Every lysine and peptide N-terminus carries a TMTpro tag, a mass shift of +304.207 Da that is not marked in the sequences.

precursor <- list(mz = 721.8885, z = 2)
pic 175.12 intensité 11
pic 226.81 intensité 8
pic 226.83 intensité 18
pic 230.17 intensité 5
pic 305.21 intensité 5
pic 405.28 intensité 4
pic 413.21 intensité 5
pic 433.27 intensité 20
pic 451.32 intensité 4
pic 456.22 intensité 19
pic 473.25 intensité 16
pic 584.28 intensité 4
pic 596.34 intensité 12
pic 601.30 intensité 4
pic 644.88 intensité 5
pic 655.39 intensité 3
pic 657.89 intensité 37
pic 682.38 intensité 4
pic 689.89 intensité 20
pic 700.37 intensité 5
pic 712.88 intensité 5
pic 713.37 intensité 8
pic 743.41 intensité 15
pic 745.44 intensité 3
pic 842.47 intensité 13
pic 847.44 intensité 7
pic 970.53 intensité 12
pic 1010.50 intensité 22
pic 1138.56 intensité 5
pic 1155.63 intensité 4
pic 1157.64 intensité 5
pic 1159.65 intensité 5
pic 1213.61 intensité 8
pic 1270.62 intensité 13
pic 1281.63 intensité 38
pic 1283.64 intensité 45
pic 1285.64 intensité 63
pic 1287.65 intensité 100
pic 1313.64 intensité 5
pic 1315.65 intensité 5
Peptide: QYFVQPSNR (confidence 0.99)
Molecular formula: C59[13C]7H100N16[15N]2O18 | Theoretical neutral mass: 1441.7639 Da | Precursor error: -1.0 ppm | Bond coverage: 6 of 8 | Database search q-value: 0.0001
What each peak is:
ion	m/z
y8	1010.50
b1	433.27
y4-NH3	456.22
y4	473.25
b3	743.41
b4	842.47
b2	596.34
b5	970.53
y1	175.12
prec-NH3++	713.37
y7	847.44
y6	700.37
cleaved tag	305.21
prec-H2O++	712.88
a1	405.28
y5	601.30
y5-NH3	584.28

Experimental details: For digestion, trypsin was used. Measurements were performed with Orbitrap Fusion Lumos as the instrument.